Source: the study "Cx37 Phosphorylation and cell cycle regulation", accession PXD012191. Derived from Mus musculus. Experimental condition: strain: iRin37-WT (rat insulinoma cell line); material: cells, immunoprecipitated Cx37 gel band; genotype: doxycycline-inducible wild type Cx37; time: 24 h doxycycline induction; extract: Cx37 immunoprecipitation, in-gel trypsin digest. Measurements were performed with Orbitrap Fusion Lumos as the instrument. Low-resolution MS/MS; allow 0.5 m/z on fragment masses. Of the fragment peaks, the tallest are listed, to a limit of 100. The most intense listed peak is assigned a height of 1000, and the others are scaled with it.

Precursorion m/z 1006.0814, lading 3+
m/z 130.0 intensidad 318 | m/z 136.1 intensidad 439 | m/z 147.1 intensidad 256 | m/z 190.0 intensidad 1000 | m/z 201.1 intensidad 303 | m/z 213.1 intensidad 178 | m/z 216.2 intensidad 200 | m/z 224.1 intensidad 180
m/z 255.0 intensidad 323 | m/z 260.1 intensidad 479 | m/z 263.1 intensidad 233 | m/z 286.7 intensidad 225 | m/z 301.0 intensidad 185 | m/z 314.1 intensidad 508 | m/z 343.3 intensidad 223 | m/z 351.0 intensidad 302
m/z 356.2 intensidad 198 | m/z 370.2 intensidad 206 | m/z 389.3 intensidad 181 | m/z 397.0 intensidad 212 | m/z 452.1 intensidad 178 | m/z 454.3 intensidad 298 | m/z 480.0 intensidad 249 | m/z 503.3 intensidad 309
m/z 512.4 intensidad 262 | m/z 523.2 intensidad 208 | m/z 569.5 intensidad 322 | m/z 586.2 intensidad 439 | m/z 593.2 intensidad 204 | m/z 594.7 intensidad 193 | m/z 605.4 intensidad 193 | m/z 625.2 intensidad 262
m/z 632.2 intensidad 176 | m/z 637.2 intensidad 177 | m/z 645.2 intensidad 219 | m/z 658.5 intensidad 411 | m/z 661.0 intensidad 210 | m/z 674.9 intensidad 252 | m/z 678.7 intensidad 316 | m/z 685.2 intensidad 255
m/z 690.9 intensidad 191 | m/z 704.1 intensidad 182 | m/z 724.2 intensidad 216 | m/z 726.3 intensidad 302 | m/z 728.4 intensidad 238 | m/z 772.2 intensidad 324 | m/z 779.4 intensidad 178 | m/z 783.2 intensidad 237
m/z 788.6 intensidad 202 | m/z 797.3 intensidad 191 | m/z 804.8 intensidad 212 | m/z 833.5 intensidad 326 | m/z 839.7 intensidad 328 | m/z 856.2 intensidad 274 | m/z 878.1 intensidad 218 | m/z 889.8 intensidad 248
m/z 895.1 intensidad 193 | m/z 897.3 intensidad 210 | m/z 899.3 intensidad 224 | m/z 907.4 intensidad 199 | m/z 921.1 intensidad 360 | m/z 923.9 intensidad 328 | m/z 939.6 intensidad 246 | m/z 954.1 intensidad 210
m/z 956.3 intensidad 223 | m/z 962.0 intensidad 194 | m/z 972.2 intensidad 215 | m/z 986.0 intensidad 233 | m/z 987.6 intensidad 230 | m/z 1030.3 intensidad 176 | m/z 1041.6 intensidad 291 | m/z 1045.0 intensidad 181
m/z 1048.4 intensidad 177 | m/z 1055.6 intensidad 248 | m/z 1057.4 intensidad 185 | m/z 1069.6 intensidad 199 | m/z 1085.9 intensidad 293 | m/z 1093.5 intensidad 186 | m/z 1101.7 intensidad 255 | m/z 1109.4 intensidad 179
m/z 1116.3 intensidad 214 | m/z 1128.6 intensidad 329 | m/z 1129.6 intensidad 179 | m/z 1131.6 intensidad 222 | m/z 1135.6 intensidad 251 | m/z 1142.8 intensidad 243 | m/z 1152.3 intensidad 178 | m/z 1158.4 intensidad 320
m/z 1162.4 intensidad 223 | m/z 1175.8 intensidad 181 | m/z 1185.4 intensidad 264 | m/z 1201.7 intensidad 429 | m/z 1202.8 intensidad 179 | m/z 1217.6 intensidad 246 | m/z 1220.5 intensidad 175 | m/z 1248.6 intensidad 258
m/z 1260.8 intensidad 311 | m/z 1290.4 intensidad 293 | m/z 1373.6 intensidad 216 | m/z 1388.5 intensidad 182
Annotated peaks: nothing assigned
First choice: unknown
Neutral mass: 3015.222 Da